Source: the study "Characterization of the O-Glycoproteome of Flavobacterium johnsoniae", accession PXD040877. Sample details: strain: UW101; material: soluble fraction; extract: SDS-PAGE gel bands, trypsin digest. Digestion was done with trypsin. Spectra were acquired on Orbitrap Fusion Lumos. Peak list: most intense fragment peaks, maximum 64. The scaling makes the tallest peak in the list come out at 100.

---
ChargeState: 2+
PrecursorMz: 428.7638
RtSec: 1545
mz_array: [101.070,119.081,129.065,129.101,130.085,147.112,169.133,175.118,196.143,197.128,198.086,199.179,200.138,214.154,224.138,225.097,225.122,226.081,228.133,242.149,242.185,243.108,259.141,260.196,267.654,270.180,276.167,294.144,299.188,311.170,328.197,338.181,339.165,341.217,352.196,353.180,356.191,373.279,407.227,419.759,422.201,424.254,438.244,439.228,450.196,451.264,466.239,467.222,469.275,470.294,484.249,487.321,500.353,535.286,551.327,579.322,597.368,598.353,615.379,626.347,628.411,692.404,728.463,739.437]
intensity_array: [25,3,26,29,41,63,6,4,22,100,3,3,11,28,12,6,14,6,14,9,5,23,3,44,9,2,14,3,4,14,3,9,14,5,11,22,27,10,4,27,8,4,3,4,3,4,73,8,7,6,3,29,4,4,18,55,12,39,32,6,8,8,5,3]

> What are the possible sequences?
* QIQNIIK | 99%

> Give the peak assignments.
a1 at 101.070; y1-H2O at 129.101; y1-NH3 at 130.085; y1 at 147.112; internal-NI-CO at 200.138; a2 at 214.154; b2-H2O at 224.138; b2-NH3 at 225.122; internal-NI at 228.133; b2 at 242.149; y2-H2O at 242.185; internal-QN at 243.108; y2 at 260.196; internal-NII at 341.217; b3-H2O at 352.196; b3-NH3 at 353.180; internal-IQN at 356.191; y3 at 373.279; parent-H2O²⁺ at 419.759; b4-H2O at 466.239; b4-NH3 at 467.222; internal-IQNI at 469.275; y4-NH3 at 470.294; b4 at 484.249; y4 at 487.321; b5-H2O at 579.322; y5-NH3 at 598.353; y5 at 615.379; b6-H2O at 692.404; y6 at 728.463

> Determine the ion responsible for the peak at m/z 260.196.
m/z 260.196 represents y2, namely the last 2 residues (IK), charge 1+.